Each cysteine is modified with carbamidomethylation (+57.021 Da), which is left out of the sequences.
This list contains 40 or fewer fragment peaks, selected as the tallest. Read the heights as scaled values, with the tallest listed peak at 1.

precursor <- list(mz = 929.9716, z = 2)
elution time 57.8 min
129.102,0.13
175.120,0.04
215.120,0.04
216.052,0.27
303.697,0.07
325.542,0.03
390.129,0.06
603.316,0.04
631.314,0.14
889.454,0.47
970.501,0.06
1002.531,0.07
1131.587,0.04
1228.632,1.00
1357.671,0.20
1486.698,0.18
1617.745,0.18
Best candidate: KIMEEPELPVSATCVR (99%)
Modified residues: only the fixed ones | Molecular formula: C79H135N21O26S2 | Error: -2.3 ppm | Share of listed intensity explained: 82% | Cleavages seen: 8 of 15 | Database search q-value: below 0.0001 | Protein: Aspartate-semialdehyde dehydrogenase (asd, P10539) | Protein's organism: Streptococcus mutans | Order not shown by the fragments: K1-I2, P9-V15
Assigned peaks:
175.120 y_1
390.129 internal MEE
603.316 a_5
631.314 b_5
889.454 y_8
970.501 b_8
1002.531 y_9
1131.587 y_10
1228.632 y_11
1357.671 y_12
1486.698 y_13
1617.745 y_14

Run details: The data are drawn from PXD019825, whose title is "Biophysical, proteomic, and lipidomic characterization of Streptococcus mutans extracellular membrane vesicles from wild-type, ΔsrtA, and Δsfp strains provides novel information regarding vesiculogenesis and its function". Sample from Streptococcus mutans serotype C. Sample conditions: material: cytoplasmic membrane; medium: Terleckyj defined medium; genotype: srtA deletion. Peptides were generated by digestion with trypsin. MS/MS acquired on Q Exactive HF.